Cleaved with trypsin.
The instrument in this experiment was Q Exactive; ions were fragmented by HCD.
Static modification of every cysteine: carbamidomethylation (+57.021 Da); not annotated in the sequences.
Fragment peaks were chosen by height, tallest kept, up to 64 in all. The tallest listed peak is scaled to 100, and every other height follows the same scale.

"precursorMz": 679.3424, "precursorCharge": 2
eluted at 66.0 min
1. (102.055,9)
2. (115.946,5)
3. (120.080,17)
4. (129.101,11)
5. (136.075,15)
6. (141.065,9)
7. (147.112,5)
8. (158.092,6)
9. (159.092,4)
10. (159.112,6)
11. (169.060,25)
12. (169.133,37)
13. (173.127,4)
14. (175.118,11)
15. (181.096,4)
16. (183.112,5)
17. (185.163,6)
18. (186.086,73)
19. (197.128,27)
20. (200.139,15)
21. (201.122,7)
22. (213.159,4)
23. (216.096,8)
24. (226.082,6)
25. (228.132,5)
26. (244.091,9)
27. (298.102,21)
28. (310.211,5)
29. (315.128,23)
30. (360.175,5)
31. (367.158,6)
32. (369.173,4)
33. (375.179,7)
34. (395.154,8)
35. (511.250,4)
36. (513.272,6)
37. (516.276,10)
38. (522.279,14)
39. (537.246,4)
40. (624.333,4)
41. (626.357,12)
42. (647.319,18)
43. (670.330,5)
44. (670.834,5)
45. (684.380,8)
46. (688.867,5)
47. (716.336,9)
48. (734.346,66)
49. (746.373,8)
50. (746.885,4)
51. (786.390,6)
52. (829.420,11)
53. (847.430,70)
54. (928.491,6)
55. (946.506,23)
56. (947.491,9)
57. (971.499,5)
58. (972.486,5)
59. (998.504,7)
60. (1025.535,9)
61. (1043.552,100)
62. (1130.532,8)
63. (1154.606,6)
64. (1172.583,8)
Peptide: ANEPVLSMRP(ox)ID
P(correct): 0.85
Competing matches: ANEPVLSM(ox)RPID [0.15]
Same sequence; the site is what is uncertain.
Formula: C57H96N16O20S
Share of listed intensity explained: 78%
Bonds covered: 8 of 11
Identified fragments, taking the likeliest candidate:
  360.175 y3+
  516.276 y4+
  647.319 y5+
  734.346 y6+
  847.430 y7+
  946.506 y8+
  1043.552 y9+
  522.279 y9++
  1172.583 y10+
  186.086 b2+
  315.128 b3+
  511.250 b5+
  624.333 b6+
  998.504 b9+
  716.336 y6-H2O+
  829.420 y7-H2O+
  928.491 y8-H2O+
  1025.535 y9-H2O+
  513.272 y9-H2O++
  169.060 b2-NH3+
  298.102 b3-NH3+
  395.154 b4-NH3+
  158.092 a2+
  670.330 p-H2O++
  169.133 PV-CO internal
  173.127 LS-CO internal
  183.112 LS-H2O internal
  185.163 VL-CO internal
  197.128 PV internal
  201.122 LS internal
  213.159 VL internal
  216.096 NE-CO internal
  226.082 NE-H2O internal
  244.091 NE internal
  310.211 PVL internal
  375.179 SMR internal
  684.380 PVLSMR internal
  102.055 imm E
  670.834 p-H2O++ 13C